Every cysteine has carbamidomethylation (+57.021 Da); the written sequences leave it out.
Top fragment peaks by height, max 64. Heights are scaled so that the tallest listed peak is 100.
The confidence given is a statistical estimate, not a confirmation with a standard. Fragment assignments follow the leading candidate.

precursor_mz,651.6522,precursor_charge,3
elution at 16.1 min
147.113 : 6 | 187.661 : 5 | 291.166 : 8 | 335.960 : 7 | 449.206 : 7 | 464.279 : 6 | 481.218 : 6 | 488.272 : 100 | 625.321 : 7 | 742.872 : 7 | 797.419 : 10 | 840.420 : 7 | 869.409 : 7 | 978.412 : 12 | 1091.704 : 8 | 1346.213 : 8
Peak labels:
- 488.272: y9++
- 978.412: b9+
- 291.166: y3+
- 840.420: y15++
- 147.113: y1+
Putative IDs: {"DGTSCKLTDLRGVCVSGK": 0.60, "anything else": 0.40}
Observed mass: 1951.935 Da

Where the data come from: Sample origin: Mus musculus. Sample conditions: strain: HEK293T (expression host); material: purified recombinant ADAMTSL2-Myc-6xHis protein. Proteins were proteolysed with trypsin. Spectra were acquired by HCD fragmentation; the instrument was Q Exactive.